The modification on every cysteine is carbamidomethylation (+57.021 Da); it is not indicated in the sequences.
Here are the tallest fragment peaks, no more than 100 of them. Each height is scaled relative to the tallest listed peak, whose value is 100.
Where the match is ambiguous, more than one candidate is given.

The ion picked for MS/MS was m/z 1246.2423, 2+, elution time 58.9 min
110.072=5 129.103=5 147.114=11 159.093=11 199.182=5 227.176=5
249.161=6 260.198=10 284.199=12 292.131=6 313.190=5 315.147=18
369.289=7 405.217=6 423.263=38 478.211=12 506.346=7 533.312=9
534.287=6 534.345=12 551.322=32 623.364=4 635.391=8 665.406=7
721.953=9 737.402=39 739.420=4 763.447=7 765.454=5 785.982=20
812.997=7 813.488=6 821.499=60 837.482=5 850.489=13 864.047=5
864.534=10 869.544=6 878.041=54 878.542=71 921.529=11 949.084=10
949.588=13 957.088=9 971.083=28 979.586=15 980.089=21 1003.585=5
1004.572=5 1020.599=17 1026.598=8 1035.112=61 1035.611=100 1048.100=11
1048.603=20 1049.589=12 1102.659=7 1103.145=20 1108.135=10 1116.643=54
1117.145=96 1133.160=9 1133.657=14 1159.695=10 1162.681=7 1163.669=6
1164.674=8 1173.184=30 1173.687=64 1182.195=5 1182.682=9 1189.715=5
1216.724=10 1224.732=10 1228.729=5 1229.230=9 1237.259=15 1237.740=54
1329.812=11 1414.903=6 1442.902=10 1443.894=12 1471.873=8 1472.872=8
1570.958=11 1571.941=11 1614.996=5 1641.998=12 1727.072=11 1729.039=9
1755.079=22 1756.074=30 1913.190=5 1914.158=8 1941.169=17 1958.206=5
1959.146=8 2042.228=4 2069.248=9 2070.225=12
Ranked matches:
  LLGIHTQTRPVIIQALWQYIK - 0.99
Molecular formula: C118H191N31O28
Precursor mass error: +9.1 ppm
Matched intensity: 81%
Backbone bonds with an ion: 17 of 20
Protein: SWI/SNF-related matrix-associated actin-dependent regulator of chromatin subfamily D member 1 (SMARCD1, Q96GM5)
Position in protein: 304-324
Species: Homo sapiens
Measured neutral mass: 2490.470 Da
Annotated peaks:
Imm-H 110.07
y1-H2O 129.10
y1 147.11
Imm-W 159.09
a2 199.18
b2 227.18
y2 260.20
b3 284.20
int(QY) 292.13
int(IQA) 313.19
int(WQ) 315.15
int(QYI) 405.22
y3 423.26
int(WQY) 478.21
a5 506.35
y4-H2O 533.31
b5 534.35
y4 551.32
b6 635.39
b12++ 665.41
b13++ 721.95
y5 737.40
b7 763.45
b14++ 785.98
b15++ 821.50
y6 850.49
b16++ 878.04
b16++ 13C 878.54
y7 921.53
b17++ 971.08
b9-NH3 1003.59
b9 1020.60
b18-NH3++ 1026.60
b18++ 1035.11
b18++ 13C 1035.61
y17++ 1048.10
y17++ 13C 1048.60
y8 1049.59
b19-NH3++ 1108.14
b19++ 1116.64
b19++ 13C 1117.15
y19++ 1133.16
y19++ 13C 1133.66
y9 1162.68
b20-NH3++ 1164.67
b20++ 1173.18
b20++ 13C 1173.69
b11 1216.72
precursor-NH3++ 1237.74
b12 1329.81
a13 1414.90
b13 1442.90
b13 13C 1443.89
y12 1471.87
y12 13C 1472.87
b14 1570.96
b15 1642.00
a16 1727.07
y14 1729.04
b16 1755.08
b16 13C 1756.07
b17 1941.17

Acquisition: The material is from Homo sapiens. Proteins were subjected to digestion with trypsin. The data were collected using HCD fragmentation.